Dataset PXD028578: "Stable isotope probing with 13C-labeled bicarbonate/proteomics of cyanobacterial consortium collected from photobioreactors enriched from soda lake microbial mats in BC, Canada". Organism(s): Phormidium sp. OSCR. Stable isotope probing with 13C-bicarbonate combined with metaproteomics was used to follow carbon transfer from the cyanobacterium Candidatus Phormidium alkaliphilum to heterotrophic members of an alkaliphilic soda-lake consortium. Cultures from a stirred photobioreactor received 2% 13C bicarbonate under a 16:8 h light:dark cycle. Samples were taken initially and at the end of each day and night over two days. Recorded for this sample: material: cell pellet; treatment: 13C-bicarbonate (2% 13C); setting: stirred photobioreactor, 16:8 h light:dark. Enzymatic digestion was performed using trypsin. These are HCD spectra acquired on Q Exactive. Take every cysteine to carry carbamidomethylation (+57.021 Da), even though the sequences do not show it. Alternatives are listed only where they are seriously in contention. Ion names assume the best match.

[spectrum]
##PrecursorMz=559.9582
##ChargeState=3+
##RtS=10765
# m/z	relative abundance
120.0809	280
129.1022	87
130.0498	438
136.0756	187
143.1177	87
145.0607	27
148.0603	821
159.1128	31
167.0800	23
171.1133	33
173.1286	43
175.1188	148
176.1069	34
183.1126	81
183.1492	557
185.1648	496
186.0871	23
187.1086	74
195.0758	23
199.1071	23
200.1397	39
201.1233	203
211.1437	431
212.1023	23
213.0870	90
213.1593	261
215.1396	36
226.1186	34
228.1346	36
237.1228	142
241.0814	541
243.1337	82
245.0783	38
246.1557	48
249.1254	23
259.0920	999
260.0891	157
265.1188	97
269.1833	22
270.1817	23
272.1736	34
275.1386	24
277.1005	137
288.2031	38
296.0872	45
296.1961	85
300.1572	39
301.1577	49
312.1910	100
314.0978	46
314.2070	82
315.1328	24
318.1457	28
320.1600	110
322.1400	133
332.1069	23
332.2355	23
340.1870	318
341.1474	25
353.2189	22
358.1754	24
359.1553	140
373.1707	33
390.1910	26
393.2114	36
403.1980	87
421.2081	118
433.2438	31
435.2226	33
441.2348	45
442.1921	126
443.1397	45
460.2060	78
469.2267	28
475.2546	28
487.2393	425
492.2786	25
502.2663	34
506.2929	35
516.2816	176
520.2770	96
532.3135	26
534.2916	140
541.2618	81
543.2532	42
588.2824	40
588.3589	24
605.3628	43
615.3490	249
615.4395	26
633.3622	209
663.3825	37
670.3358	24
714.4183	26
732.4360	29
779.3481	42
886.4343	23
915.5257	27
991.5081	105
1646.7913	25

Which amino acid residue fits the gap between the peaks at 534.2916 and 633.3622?
Peak-to-peak difference 99.0706; matches valine (V), residue mass 99.0684.

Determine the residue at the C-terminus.
Glutamate, written E.

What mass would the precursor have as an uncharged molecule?
Neutral mass: 1676.853 Da; formula: (m/z − 1.00728) × 3.

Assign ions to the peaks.
130.0498  y1-H2O
136.0756  imm(Y)
145.0607  int(SG)
148.0603  y1
159.1128  int(VS-CO)
171.1133  int(TP-CO)
173.1286  int(VT-CO)
183.1126  int(VT-H2O)
183.1492  int(PI-CO)
185.1648  a2
187.1086  int(VS)
199.1071  int(TP)
201.1233  int(VT)
211.1437  int(PI)
213.1593  b2
215.1396  int(IE-CO)
237.1228  int(TY-CO)
243.1337  int(IE)
259.0920  y2-H2O
260.0891  int(SGD)
265.1188  int(TY)
277.1005  y2
296.1961  b3-H2O
312.1910  int(TPI)
314.2070  b3
320.1600  int(YGV)
322.1400  int(TYG)
340.1870  int(PIE)
359.1553  int(VSGD)
373.1707  int(GDVT)
390.1910  y3
421.2081  int(VTYG)
441.2348  int(TPIE)
469.2267  y4-H2O
487.2393  y4
506.2929  a5
516.2816  b5-H2O
534.2916  b5
588.2824  y5
605.3628  a6
615.3490  b6-H2O
633.3622  b6
714.4183  b7-H2O
991.5081  b10

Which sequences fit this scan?
1. LVTYGVVSGDVTPIEE, 0.99

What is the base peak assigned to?
Ion y2-H2O is the peak at m/z 259.0920: the last 2 residues (EE), charge 1+ after loss of water.

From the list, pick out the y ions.
y1, y2, y3, y4 and y5.

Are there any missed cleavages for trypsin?
Zero.